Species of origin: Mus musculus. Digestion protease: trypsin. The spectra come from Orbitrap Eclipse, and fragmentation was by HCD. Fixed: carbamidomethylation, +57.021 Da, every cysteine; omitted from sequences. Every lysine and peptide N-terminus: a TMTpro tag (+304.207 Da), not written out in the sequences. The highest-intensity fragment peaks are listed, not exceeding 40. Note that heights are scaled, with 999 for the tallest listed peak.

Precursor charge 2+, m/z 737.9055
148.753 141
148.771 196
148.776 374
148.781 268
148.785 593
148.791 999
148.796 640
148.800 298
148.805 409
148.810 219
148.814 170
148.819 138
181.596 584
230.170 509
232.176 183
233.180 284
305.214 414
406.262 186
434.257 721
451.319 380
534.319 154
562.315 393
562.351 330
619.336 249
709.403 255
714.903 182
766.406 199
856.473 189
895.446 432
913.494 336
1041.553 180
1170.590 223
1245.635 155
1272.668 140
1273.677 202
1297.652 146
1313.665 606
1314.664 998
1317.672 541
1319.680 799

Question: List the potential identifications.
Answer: EQGFET[+27.9949]K - 0.90

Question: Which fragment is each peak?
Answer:
| m/z | ion |
|---|---|
| 451.319 | y1 |
| 709.403 | y3 |
| 856.473 | y4 |
| 913.494 | y5 |
| 1041.553 | y6 |
| 434.257 | b1 |
| 562.315 | b2 |
| 619.336 | b3 |
| 766.406 | b4 |
| 895.446 | b5 |
| 562.351 | y2-H2O |
| 406.262 | a1 |
| 534.319 | a2 |
| 305.214 | cleaved tag |

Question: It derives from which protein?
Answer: Adenosine kinase (Adk, P55264), residues 249 to 255.